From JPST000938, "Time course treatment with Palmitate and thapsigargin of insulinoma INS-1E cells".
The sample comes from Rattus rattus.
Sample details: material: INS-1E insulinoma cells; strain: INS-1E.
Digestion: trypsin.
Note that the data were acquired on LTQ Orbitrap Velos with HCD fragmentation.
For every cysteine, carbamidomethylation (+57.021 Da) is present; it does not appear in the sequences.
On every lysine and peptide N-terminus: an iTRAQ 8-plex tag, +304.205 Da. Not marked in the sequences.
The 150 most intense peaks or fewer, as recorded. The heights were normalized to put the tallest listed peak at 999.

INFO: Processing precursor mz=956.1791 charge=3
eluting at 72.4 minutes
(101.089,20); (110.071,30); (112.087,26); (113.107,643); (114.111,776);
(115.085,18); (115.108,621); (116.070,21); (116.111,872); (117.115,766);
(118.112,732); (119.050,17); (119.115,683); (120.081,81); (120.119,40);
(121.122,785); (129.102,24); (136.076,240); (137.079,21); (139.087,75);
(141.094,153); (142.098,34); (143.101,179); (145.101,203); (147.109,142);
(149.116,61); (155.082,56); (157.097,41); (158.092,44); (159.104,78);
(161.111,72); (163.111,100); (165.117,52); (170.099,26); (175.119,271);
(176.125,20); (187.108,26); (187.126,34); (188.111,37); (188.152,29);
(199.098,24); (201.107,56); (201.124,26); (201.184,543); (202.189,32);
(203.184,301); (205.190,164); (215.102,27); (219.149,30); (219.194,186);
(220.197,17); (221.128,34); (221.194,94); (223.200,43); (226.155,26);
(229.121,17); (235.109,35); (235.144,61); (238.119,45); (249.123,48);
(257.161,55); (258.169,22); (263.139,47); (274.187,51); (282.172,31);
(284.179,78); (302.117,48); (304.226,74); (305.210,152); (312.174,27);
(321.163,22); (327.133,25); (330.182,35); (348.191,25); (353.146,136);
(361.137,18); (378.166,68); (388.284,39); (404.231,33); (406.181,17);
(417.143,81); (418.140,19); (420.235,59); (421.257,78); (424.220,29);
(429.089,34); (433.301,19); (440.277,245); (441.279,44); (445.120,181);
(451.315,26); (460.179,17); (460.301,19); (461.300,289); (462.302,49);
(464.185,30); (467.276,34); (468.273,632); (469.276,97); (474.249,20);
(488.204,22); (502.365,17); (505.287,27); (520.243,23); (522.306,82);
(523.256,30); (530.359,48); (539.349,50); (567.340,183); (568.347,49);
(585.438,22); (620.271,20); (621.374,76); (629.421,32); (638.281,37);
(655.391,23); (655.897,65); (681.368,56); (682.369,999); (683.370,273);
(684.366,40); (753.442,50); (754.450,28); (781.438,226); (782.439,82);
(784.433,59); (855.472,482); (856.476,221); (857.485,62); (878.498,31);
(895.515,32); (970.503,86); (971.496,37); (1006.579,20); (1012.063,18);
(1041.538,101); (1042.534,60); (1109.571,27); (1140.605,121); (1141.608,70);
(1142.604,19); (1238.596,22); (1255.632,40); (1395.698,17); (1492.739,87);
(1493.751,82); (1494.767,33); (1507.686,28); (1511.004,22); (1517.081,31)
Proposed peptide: YVDVPKPGM(+15.99)DVADAYVTFVR (0.99)
Error: -1.4 ppm | Share of listed intensity explained: 72% | Protein match: Calcium-dependent secretion activator 1 (Cadps, Q62717) | Position in protein: 1155-1174 | Precursor neutral mass: 2865.515 Da | Order taken from the database: P7-M9
Fragment annotation: 175.119 -> y1, 274.187 -> y2, 421.257 -> y3, 522.306 -> y4, 621.374 -> y5, 784.433 -> y6, 855.472 -> y7, 970.503 -> y8, 1041.538 -> y9, 1140.605 -> y10, 1255.632 -> y11, 468.273 -> b1, 567.340 -> b2, 682.369 -> b3, 781.438 -> b4, 878.498 -> b5, 655.897 -> b6²⁺, 158.092 -> y1-NH3, 257.161 -> y2-NH3, 404.231 -> y3-NH3, 1238.596 -> y11-NH3, 1395.698 -> y13-CH4SO, 1492.739 -> y14-CH4SO, 440.277 -> a1, 539.349 -> a2, 753.442 -> a4, 155.082 -> internal-PG, 187.108 -> internal-VD-CO, 201.124 -> internal-VT, 215.102 -> internal-VD, 221.128 -> internal-TF-CO, 235.109 -> internal-AY, 235.144 -> internal-YV-CO, 249.123 -> internal-TF, 263.139 -> internal-YV, 302.117 -> internal-PGM(+15.99), 330.182 -> internal-VTF-H2O, 348.191 -> internal-VTF, 417.143 -> internal-PGM(+15.99)D, 502.365 -> internal-PK-CO, 530.359 -> internal-PK, 629.421 -> internal-VPK, 112.087 -> immonium R-NH3, 136.076 -> immonium Y, 305.210 -> tag ion, 113.107 -> reporter, 114.111 -> reporter, 115.108 -> reporter, 116.111 -> reporter, 117.115 -> reporter, 118.112 -> reporter, 119.115 -> reporter, 120.119 -> reporter, 121.122 -> reporter, 137.079 -> immonium Y M+1, 176.125 -> y1 M+1, 258.169 -> y2-NH3 M+1, 418.140 -> internal-PGM(+15.99)D M+1, 441.279 -> a1 M+1, 469.276 -> b1 M+1, 568.347 -> b2 M+1, 683.370 -> b3 M+1, 684.366 -> b3 M+2, 754.450 -> a4 M+1, 782.439 -> b4 M+1, 856.476 -> y7 M+1, 857.485 -> y7 M+2, 971.496 -> y8 M+1, 1042.534 -> y9 M+1, 1141.608 -> y10 M+1, 1142.604 -> y10 M+2, 1493.751 -> y14-CH4SO M+1, 1494.767 -> y14-CH4SO M+2